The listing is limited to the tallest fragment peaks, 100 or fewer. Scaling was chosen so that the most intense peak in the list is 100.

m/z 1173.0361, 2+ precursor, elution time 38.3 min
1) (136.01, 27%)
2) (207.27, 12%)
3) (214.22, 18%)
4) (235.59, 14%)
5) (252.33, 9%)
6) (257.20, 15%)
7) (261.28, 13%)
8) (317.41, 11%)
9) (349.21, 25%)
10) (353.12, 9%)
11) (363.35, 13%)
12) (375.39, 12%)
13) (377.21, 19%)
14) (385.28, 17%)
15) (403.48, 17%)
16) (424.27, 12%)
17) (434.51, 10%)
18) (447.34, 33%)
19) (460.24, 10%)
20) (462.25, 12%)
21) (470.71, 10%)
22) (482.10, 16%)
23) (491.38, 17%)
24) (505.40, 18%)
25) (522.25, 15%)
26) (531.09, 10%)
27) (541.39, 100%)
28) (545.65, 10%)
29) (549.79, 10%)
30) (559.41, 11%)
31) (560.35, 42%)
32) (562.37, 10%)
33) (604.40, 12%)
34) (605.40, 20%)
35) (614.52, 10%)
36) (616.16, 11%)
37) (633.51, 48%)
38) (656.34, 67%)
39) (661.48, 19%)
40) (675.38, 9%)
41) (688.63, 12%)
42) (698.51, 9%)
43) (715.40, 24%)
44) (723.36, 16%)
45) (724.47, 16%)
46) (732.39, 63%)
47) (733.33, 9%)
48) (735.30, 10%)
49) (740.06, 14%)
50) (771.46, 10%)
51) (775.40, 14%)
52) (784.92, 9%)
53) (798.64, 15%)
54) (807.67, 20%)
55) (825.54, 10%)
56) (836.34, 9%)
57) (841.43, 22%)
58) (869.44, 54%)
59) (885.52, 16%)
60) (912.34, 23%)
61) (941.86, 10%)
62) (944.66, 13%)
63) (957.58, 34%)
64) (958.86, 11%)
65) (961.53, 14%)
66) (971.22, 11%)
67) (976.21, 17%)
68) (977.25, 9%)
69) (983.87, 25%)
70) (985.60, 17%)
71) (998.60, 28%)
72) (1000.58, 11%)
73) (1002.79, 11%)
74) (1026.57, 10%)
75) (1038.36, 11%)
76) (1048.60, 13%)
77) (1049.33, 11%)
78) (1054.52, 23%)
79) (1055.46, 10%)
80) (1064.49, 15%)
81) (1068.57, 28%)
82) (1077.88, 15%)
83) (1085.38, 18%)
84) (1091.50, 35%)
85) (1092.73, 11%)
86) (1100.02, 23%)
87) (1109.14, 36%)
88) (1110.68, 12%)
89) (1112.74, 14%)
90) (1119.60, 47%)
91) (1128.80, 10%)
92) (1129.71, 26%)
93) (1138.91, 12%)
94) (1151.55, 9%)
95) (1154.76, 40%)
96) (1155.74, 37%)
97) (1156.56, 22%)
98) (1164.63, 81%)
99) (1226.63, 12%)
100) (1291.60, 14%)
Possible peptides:
1) AAAYQQVHNAGDAYNDDRHTK | 0.99
Precursor mass error: -0.2 ppm
Protein: Uncharacterized protein (SPN3US_0078, G5DEH1)
Location: 70-90
Neutral mass: 2344.058 Da
Order taken from the database: N9-A10, G11-D12, H19-K21
Peak annotations: 385.28 (y3), 541.39 (y4), 656.34 (y5), 771.46 (y6), 885.52 (y7), 1048.60 (y8), 1119.60 (y9), 1291.60 (y11), 214.22 (b3), 377.21 (b4), 505.40 (b5), 633.51 (b6), 732.39 (b7), 869.44 (b8), 1054.52 (b10), 1226.63 (b12), 715.40 (b7-NH3), 349.21 (a4), 841.43 (a8), 136.01 (Imm-Y), 733.33 (b7 isotope), 1055.46 (b10 isotope)

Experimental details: The specimen is from Salmonella phage SPN3US. The protease here was trypsin. The mass spectrometer was Orbitrap Fusion Lumos. Low-resolution MS/MS; allow 0.5 m/z on fragment masses.